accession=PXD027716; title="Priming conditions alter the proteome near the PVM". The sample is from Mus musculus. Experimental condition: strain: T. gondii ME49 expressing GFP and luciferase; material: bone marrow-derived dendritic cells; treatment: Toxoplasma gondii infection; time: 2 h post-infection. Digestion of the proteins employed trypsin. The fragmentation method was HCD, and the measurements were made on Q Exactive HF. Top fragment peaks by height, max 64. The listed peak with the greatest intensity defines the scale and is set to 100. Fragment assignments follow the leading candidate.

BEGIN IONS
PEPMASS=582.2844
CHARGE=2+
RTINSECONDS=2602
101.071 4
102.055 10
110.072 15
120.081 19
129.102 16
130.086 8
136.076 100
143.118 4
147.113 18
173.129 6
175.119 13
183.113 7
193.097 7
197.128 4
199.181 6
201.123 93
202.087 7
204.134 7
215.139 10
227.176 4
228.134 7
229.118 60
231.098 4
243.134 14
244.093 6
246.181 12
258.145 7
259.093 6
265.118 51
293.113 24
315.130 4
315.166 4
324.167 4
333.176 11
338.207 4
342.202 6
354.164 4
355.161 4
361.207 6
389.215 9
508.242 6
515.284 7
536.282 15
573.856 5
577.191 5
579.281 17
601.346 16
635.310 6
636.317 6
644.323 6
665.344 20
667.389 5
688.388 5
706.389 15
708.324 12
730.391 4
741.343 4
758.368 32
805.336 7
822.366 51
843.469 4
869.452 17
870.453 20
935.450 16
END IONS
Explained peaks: {"y1": 147.113, "y2": 246.181, "y3": 361.207, "y4": 508.242, "y5": 579.281, "y6": 708.324, "y7": 822.366, "y8": 935.450, "b2": 229.118, "b3": 342.202, "y1-H2O": 129.102, "y1-NH3": 130.086, "y5-CH4SO": 515.284, "y6-CH4SO": 644.323, "y7-CH4SO": 758.368, "y7-NH3": 805.336, "a2": 201.123, "internal-NEA": 315.130, "E immonium": 102.055}
Suggested sequence: DLINEAM(+15.99)DVK (0.99)
PTMs: oxidation on M7
Theoretical neutral mass: 1162.5540 Da
Bonds covered: 8 of 9
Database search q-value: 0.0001
From protein: Serine/threonine-protein kinase 4 (Stk4, Q9JI11)
Residues: 292-301
Protein's organism: Mus musculus
Observed mass: 1162.554 Da
Apparently also in the isolation window: YEYGIFNQK, 2+, precursor 581.28. Ions: b2 293.113, y3 389.215, y4 536.282, y6 706.389, y7 869.452